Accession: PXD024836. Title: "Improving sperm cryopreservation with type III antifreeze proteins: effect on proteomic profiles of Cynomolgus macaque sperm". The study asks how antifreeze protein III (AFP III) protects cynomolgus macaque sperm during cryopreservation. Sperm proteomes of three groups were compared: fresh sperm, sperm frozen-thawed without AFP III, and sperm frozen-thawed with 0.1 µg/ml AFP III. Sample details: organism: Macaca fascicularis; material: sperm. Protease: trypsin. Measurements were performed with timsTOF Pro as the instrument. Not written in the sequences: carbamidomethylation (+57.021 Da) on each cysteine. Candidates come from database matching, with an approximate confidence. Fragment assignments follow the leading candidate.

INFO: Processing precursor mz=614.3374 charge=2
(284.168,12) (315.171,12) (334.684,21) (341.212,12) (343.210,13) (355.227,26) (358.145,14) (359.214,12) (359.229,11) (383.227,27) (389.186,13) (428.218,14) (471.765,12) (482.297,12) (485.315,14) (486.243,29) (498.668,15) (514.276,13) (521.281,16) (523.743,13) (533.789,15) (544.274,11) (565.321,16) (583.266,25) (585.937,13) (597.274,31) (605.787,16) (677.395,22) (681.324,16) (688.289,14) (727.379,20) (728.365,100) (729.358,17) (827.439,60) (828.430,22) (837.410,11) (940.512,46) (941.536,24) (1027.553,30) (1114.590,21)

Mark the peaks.
m/z 284.168: y2
m/z 486.243: y4
m/z 728.365: y6
m/z 827.439: y7
m/z 940.512: y8
m/z 1027.553: y9
m/z 514.276: y9++
m/z 1114.590: y10
m/z 383.227: b4-H2O
m/z 482.297: b5-H2O

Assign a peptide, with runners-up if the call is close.
LSSLVIQ(deam)MAHK
Confidence: fairly confident

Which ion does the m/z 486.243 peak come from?
mz=486.243; ion=y4; description=the last 4 residues (MAHK), charge 1+

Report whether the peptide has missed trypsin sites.
Missed cleavages: none.

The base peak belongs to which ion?
The peak at m/z 728.365 is y6: the last 6 residues (IQMAHK), charge 1+.